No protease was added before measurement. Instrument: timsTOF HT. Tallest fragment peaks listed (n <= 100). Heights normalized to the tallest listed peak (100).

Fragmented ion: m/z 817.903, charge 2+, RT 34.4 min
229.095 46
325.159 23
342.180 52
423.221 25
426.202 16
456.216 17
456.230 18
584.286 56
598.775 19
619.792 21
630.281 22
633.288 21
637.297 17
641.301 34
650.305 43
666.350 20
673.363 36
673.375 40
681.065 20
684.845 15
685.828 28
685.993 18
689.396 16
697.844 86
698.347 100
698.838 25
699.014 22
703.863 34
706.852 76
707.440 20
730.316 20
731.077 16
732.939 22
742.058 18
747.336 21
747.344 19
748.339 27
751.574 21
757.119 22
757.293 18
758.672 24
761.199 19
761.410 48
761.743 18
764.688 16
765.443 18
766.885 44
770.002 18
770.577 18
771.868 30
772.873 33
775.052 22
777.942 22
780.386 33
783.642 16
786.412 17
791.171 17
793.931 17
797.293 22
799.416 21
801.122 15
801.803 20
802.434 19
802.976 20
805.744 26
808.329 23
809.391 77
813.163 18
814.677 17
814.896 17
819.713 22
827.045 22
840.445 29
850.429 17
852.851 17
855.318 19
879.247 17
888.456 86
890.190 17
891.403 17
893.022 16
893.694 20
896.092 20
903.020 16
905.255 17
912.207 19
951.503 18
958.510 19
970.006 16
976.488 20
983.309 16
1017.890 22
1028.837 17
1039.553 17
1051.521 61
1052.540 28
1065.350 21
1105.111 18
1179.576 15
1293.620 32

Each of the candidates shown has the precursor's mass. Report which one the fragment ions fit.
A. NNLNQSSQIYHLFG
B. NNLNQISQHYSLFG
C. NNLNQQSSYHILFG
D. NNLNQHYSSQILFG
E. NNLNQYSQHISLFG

E fits best. A count of matched b and y ions gives 11 for A, 13 for B, 11 for C, 11 for D and 15 for E.

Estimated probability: 0.99
Peak annotations: {"423.221": "y4", "673.363": "y6", "888.456": "y8", "1051.521": "y9", "1179.576": "y10", "1293.620": "y11", "703.863": "y12^2", "229.095": "b2", "342.180": "b3", "456.216": "b4", "584.286": "b5", "747.344": "b6", "650.305": "b11^2", "706.852": "b12^2", "780.386": "b13^2", "730.316": "b6-NH3", "641.301": "b11-H2O^2", "697.844": "b12-H2O^2", "698.347": "b12-NH3^2", "771.868": "b13-NH3^2", "809.391": "precursor-NH3^2"}